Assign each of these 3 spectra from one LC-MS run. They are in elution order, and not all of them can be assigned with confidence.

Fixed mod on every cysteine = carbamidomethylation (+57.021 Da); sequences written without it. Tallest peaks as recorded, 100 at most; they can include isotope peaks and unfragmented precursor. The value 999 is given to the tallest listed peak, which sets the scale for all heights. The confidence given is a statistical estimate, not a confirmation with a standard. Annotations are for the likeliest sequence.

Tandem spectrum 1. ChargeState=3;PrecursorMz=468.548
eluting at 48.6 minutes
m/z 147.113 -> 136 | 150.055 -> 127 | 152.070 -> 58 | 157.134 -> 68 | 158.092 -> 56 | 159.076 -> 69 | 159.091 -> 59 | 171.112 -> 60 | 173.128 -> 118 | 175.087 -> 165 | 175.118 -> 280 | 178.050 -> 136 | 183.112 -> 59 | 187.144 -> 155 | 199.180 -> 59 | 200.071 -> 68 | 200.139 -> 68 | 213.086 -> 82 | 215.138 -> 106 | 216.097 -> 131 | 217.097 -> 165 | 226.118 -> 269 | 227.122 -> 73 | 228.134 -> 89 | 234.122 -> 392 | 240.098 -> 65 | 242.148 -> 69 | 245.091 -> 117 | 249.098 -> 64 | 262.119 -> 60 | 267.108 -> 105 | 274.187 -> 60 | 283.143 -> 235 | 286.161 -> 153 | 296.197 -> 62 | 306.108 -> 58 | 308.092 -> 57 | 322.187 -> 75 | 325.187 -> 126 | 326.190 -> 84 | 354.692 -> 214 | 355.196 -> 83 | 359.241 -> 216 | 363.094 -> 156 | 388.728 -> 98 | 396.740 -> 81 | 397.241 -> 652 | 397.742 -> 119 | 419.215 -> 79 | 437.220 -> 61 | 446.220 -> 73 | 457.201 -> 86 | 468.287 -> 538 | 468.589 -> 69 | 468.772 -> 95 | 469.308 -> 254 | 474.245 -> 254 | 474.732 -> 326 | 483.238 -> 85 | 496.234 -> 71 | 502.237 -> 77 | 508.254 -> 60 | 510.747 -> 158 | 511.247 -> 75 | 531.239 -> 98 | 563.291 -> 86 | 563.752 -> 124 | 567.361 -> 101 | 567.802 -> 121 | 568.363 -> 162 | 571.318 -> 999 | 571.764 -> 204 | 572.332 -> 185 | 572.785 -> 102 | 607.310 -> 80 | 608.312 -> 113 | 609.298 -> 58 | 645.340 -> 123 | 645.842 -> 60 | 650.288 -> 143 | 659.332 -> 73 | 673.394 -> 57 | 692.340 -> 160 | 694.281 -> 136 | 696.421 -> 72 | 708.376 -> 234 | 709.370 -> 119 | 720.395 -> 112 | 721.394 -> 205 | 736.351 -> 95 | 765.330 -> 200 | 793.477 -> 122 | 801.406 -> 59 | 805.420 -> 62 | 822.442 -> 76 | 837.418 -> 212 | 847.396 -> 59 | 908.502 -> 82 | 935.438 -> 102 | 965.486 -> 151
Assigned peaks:
y1+ 147.113
a2+ 283.143
b7-H2O+ 692.340
y6+ 765.330
y8+ 935.438
Best match: FYSAGLAYCHSK
Chance of being right: 70%
Lower-ranked matches: another sequence or form, 30%

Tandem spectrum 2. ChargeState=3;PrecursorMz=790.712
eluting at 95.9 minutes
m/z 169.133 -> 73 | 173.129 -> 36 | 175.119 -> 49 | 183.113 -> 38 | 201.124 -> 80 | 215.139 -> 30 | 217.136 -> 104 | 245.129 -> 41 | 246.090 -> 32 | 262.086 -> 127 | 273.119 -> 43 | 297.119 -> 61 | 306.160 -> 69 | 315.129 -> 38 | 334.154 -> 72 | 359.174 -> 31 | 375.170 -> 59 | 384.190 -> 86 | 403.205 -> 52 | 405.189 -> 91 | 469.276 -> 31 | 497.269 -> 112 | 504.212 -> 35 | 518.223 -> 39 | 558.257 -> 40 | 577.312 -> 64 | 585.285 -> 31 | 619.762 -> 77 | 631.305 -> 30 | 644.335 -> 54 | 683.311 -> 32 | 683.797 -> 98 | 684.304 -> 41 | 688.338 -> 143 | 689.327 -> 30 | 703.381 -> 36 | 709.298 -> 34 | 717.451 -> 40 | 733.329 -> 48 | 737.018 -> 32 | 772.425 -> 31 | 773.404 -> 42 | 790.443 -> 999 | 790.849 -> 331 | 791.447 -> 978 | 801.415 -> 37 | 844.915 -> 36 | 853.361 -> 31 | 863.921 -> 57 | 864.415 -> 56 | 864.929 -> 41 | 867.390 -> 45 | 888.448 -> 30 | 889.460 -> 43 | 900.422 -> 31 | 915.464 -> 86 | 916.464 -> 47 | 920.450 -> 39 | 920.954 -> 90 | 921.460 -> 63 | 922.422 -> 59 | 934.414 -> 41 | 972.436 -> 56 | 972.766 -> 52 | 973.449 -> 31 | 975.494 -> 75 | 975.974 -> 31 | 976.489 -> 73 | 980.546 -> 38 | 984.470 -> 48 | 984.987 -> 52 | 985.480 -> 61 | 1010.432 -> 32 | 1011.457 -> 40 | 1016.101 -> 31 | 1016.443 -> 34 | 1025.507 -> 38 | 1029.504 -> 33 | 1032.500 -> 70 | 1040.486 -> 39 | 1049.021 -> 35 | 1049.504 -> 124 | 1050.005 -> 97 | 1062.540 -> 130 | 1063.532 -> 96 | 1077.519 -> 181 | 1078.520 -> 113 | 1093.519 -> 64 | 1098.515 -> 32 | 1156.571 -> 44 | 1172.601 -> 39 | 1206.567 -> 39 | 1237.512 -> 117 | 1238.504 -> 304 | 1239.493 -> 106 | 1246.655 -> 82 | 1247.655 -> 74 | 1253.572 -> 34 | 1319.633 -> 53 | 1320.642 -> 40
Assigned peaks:
y1+ 175.119
b3-H2O+ 297.119
b3+ 315.129
y4+ 403.205
y7+ 688.338
y8+ 801.415
y9+ 915.464
y9+ iso1 916.464
y12+ 1172.601
Best match: EANYYGSLTQAGTVNLGLDGNGR
Chance of being right: 90%

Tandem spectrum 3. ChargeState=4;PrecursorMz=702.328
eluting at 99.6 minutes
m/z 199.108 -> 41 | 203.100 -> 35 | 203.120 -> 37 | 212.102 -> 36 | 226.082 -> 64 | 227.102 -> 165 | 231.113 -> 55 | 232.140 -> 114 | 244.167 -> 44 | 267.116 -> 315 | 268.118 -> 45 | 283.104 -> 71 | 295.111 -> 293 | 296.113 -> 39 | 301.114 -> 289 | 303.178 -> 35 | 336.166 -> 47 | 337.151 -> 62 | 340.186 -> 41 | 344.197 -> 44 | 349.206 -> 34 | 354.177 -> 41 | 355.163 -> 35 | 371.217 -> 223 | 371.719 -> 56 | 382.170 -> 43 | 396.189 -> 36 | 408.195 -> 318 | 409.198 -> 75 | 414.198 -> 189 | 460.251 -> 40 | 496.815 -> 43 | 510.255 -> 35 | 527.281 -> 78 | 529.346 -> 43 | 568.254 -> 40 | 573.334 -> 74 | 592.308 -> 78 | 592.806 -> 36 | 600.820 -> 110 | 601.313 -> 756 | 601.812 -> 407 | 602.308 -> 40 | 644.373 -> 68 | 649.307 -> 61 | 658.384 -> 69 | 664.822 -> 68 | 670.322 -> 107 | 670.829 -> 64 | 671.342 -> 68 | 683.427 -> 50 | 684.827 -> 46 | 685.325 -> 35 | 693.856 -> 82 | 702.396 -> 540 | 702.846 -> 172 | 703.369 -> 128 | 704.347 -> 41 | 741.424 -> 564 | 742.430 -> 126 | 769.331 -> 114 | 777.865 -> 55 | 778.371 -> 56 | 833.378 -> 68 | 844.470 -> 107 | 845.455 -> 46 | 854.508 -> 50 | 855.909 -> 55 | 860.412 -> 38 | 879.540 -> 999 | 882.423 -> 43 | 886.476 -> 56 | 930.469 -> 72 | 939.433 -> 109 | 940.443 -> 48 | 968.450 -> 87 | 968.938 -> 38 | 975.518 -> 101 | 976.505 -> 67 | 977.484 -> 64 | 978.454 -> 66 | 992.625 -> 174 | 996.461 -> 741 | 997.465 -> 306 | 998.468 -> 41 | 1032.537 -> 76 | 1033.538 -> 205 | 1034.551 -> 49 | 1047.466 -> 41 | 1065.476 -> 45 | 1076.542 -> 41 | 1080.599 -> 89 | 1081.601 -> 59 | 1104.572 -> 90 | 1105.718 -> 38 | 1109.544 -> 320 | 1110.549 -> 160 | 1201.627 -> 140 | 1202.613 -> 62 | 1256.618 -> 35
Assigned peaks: -
Best match: no reliable match

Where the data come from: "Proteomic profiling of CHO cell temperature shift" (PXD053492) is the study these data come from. Sample species: Cricetulus griseus. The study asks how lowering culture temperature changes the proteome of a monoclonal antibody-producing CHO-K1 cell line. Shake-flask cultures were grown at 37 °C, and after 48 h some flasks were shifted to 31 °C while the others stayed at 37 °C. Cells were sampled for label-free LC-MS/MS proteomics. Experimental condition: strain: CHO-K1 (monoclonal antibody producing); material: cells; medium: SFM-II; treatment: 37 °C (no shift). Digestion of the proteins employed trypsin. Spectra were recorded on Orbitrap Eclipse using HCD fragmentation.